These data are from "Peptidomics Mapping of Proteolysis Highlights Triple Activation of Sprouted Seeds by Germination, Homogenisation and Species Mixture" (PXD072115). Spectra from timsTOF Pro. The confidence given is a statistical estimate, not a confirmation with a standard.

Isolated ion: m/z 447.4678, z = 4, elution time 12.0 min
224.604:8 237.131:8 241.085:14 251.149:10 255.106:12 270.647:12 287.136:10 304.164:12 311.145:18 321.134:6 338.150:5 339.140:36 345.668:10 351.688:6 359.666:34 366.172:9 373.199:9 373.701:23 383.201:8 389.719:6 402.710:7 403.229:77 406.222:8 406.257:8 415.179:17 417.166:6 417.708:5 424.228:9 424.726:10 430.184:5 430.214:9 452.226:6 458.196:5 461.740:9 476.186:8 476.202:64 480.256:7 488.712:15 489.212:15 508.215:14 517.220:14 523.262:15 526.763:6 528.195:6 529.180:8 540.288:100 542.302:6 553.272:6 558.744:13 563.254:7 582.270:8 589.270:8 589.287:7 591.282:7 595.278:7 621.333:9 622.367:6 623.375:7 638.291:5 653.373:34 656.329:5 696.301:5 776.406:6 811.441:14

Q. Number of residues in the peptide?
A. Its length is 16 residues.

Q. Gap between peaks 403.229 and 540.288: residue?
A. Difference 137.059, in line with histidine (H) (residue mass 137.059).

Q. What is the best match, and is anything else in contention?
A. HSGGHLEEEGTIHVER
How sure: almost certain
Other candidates: n/a

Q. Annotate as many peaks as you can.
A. y(2) = 304.164; y(3) = 403.229; y(4) = 540.288; y(4)++ = 270.647; y(5) = 653.373; y(7) = 811.441; y(7)++ = 406.222; y(11)++ = 656.329; b(4) = 339.140; b(5) = 476.202; b(6) = 589.287; b(7)++ = 359.666; b(9)++ = 488.712; b(10)++ = 517.220; y(2)-NH3 = 287.136; y(4)-NH3 = 523.262; y(8)-H2O++ = 461.740; y(10)-NH3++ = 591.282; b(4)-H2O = 321.134; b(8)-H2O++ = 415.179; b(10)-H2O++ = 508.215; b(11)-H2O++ = 558.744; a(4) = 311.145; internal-HL = 251.149; b(9)++ isotope = 489.212

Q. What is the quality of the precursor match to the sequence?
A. Since the calculated m/z is 447.4671, the error works out to +1.5 ppm.

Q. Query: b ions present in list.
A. b4, b5, b6, b7, b9 and b10.

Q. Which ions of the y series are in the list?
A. y2, y3, y4, y5, y7 and y11.